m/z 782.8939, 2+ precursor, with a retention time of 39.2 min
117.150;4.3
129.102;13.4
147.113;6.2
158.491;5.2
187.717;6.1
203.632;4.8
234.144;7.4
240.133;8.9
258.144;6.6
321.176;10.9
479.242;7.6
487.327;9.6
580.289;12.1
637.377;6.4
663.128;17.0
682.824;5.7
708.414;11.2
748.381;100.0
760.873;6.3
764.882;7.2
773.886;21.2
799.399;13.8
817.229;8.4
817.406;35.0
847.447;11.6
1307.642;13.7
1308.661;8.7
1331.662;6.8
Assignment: KEGSTNTVPATSASSK
ID confidence: 99%
Mods: none
Chemical formula: C63H109N19O27
Calculated monoisotopic mass: 1563.7740 Da
Error: -0.5 ppm
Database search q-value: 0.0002
Measured neutral mass: 1563.773 Da
Fragment annotation:
  147.113 y1
  234.144 y2
  321.176 y3
  479.242 y5
  580.289 y6
  748.381 y8
  847.447 y9
  1307.642 y14
  258.144 b2
  817.406 b8
  129.102 y1-H2O
  240.133 b2-H2O
  799.399 b8-H2O
  773.886 p-H2O++

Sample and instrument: Experimental condition: organism: Saccharomyces cerevisiae. The peptides result from digestion with trypsin. Fragmentation type: HCD.